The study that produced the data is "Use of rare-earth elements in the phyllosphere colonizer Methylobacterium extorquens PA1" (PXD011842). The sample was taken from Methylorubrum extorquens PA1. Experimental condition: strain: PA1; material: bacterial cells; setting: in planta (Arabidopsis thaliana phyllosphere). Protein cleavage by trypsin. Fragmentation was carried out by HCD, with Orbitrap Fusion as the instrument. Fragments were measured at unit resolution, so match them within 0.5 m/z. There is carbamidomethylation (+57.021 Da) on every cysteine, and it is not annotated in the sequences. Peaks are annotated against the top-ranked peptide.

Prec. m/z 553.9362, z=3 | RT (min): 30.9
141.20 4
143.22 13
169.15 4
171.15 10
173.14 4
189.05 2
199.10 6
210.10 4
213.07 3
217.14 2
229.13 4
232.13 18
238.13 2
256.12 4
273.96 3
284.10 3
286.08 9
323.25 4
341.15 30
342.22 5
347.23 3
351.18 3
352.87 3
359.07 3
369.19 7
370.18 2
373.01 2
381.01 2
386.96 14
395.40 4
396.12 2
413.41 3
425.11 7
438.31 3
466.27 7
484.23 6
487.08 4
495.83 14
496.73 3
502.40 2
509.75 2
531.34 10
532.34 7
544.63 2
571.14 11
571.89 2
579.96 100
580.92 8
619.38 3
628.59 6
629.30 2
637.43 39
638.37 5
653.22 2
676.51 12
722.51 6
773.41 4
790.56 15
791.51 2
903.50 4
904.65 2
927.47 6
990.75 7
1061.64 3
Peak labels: {"579.96": "y12++", "637.43": "y13++", "232.13": "y2", "790.56": "y8", "495.83": "y10++", "386.96": "y8-H2O++ or y12+++", "676.51": "y7", "531.34": "y11++", "990.75": "y10", "722.51": "y15++", "903.50": "y9", "1061.64": "y11", "347.23": "y3", "619.38": "y6", "791.51": "y8 isotope", "904.65": "y9 isotope", "217.14": "b2", "502.40": "b5"}
Possible identities:
  ESGIDPASLNGSGKDGR | confident, 99%
Modified residues: none | Calculated monoisotopic mass: 1658.7860 Da | Error: +0.5 ppm | Bond coverage: 11 of 16 | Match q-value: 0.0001 | Neutral mass: 1658.787 Da | Order taken from the database: E1-S2, G3-I4, S12-K14, G16-R17